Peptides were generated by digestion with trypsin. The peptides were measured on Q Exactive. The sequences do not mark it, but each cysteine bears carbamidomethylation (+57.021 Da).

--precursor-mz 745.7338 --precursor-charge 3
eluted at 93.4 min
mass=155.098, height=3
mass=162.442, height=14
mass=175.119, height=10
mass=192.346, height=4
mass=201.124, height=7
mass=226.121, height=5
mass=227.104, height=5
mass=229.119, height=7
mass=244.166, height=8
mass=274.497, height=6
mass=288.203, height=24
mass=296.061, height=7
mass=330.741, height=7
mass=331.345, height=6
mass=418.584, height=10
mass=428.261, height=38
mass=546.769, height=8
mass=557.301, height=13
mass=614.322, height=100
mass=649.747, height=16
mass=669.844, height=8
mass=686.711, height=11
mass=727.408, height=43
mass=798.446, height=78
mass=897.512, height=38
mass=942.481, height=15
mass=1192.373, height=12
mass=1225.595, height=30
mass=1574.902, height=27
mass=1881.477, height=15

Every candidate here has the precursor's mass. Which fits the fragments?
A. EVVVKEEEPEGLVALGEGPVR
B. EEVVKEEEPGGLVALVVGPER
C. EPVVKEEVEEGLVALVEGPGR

EVVVKEEEPEGLVALGEGPVR (A).

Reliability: 0.99
Explained peaks: 175.119 (y1), 428.261 (y4), 557.301 (y5), 614.322 (y6), 727.408 (y7), 798.446 (y8), 897.512 (y9), 229.119 (b2), 942.481 (b8), 1225.595 (b11), 669.844 (b12^2), 201.124 (a2), 227.104 (int EP)